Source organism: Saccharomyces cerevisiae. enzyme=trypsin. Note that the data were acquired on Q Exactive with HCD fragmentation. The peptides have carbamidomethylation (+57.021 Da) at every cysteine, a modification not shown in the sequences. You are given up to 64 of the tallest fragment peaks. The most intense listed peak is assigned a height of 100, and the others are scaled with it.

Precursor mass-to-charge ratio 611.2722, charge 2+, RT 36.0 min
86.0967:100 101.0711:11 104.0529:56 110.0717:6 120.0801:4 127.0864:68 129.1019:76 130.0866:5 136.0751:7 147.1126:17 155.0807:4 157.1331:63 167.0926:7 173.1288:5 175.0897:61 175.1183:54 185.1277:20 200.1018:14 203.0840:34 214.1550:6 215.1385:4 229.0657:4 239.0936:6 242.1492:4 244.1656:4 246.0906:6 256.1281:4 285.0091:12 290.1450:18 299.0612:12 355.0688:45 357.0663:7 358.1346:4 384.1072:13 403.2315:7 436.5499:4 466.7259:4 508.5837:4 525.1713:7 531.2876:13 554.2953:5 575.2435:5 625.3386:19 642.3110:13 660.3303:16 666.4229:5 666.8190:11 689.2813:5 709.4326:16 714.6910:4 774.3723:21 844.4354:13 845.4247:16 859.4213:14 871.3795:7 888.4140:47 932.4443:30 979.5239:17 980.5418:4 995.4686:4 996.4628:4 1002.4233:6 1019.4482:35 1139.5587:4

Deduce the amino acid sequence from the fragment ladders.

The precursor appears at m/z 611.2722 with charge 2+; its neutral mass is 1220.530 Da.

y series, C-terminal end first, starting from the mass of water plus a proton (19.018):
y1 175.1183: +156.1005 = R
y2 290.1450: +115.0267 = D
y3 403.2315: +113.0865 = L/I
y4 531.2876: +128.0561 = Q
y5 660.3303: +129.0427 = E
y6 774.3723: +114.0420 = N
y7 888.4140: +114.0417 = N
y8 1019.4482: +131.0342 = M
Final y -> MH+: 202.09 = a gap that could be A + M, or T + T

The steps fix (202.09 Da)MNNEQLDR, where a mass stands for residues that they leave open. Leu and Ile weigh the same, so both are written L.

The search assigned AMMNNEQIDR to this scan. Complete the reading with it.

AM weighs 202.078, for the gap of 202.09.
Whole peptide: calculated 1220.528 Da, measured 1220.530.

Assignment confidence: 0.99
Annotated peaks:
  175.12 y1
  290.15 y2
  403.23 y3
  531.29 y4
  660.33 y5
  774.37 y6
  888.41 y7
  1019.45 y8
  203.08 b2
  871.38 y7-NH3
  1002.42 y8-NH3
  175.09 a2
  214.16 int(QI-CO)
  242.15 int(QI)
  246.09 int(MN)
  358.13 int(NNE)
  86.10 imm L/I
  101.07 imm Q
  104.05 imm M